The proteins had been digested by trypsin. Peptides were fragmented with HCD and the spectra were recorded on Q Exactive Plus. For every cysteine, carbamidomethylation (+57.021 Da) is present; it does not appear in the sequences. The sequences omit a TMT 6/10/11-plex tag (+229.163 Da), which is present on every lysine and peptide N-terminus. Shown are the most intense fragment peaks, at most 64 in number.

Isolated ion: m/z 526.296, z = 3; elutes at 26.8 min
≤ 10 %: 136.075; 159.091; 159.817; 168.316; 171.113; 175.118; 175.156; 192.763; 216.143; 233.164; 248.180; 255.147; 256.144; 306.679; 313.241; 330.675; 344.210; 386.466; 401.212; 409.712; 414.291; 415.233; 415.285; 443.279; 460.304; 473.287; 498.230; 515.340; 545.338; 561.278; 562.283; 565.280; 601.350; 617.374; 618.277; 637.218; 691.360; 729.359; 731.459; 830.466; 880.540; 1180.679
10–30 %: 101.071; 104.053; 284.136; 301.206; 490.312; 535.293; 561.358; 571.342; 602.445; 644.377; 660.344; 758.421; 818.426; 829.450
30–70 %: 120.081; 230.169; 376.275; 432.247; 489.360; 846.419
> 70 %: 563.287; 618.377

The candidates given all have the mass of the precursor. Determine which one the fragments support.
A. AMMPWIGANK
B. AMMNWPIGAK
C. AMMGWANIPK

A fits best.

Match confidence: 0.99
Matched peaks: 376.28 is y1 +K | 490.31 is y2 +N | 561.36 is y3 +A | 618.38 is y4 +G | 731.46 is y5 +I | 301.21 is b1 +A | 432.25 is b2 +M | 563.29 is b3 +M | 660.34 is b4 +P | 846.42 is b5 +W | 473.29 is y2-NH3 | 601.35 is y4-NH3 | 535.29 is a3 | 818.43 is a5 | 171.11 is internal IG | 256.14 is internal PW-CO | 284.14 is internal PW | 104.05 is imm(M) | 159.09 is imm(W) | 230.17 is whole tag
Apparently also in the isolation window: IATENAFLLK (3+, m/z 526.66): 414.29 is b2 | 489.36 is y2 | 515.34 is b3 | 602.45 is y3 | 644.38 is b4 | 758.42 is b5